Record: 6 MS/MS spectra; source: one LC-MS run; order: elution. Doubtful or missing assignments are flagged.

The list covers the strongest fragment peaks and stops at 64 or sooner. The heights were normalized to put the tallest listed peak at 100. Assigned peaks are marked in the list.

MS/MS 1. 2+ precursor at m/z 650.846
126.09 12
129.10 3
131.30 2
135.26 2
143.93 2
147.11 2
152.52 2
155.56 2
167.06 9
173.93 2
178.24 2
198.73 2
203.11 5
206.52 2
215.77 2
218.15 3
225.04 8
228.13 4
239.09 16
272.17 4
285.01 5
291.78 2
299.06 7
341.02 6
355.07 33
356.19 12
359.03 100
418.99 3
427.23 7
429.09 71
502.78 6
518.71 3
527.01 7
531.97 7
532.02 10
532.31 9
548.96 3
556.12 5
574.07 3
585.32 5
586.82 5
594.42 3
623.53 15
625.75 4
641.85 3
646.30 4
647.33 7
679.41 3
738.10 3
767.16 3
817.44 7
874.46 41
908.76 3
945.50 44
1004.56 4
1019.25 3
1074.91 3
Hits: no peptide assigned

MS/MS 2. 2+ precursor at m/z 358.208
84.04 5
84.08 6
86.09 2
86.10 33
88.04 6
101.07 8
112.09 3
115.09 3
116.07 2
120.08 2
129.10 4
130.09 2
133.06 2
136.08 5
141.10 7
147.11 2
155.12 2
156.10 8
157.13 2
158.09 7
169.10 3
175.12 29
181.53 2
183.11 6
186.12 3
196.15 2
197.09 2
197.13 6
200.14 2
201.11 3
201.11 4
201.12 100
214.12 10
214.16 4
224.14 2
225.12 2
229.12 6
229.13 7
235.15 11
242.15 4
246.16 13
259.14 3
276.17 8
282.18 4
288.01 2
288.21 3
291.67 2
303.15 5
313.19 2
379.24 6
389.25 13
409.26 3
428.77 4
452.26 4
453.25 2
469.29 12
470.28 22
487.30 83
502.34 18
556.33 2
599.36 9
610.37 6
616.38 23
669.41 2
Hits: unidentified

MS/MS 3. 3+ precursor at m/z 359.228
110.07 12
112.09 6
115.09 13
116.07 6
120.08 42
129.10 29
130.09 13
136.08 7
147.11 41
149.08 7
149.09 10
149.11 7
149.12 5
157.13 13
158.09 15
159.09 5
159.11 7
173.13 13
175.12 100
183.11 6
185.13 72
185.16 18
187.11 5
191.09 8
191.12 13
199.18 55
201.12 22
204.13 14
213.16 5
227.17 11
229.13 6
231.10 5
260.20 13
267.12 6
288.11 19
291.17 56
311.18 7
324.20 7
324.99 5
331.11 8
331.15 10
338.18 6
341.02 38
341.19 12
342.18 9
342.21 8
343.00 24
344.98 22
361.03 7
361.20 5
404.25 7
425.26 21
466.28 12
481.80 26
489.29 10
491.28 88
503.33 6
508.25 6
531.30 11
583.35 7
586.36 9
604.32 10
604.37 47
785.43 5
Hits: none found

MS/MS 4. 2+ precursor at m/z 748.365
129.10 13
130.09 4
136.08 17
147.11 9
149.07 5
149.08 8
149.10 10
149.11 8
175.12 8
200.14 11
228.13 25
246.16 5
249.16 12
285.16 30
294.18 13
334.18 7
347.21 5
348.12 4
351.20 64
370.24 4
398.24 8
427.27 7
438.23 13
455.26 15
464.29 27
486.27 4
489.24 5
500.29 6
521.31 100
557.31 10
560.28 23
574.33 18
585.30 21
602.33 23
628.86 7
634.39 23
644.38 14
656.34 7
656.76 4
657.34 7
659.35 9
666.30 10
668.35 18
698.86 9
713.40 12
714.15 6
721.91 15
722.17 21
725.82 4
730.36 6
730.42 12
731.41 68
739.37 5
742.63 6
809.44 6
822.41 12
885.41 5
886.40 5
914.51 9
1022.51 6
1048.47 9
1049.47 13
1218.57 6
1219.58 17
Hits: unassigned

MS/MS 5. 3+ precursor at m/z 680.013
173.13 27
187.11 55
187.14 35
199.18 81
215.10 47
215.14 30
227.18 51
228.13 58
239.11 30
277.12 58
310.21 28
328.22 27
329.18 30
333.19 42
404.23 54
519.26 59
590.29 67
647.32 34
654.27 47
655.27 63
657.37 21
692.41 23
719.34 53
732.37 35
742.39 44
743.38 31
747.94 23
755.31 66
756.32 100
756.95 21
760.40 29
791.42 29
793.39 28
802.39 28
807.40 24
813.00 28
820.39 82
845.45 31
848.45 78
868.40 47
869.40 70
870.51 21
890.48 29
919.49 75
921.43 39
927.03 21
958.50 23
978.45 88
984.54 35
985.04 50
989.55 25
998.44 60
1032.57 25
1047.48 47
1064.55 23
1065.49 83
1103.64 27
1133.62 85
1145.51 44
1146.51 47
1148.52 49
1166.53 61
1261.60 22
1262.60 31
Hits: no peptide assigned

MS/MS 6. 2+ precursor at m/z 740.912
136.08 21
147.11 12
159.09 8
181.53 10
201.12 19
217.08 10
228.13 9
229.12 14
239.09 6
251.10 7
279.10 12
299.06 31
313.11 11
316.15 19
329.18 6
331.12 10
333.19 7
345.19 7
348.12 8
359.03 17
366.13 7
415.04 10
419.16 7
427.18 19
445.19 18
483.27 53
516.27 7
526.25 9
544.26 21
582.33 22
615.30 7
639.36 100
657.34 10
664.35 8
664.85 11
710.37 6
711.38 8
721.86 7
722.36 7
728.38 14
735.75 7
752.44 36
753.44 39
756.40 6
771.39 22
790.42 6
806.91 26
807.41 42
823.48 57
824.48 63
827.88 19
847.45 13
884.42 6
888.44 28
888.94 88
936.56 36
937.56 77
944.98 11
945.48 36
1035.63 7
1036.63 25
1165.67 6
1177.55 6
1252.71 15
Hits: no reliable match

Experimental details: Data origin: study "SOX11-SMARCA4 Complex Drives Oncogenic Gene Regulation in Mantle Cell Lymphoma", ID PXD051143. Organism(s): Homo sapiens. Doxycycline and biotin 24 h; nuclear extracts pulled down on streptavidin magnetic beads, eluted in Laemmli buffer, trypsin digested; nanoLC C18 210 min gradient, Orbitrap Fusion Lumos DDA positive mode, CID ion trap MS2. Digest: trypsin. Spectra from Orbitrap Fusion Lumos, fragmentation method HCD.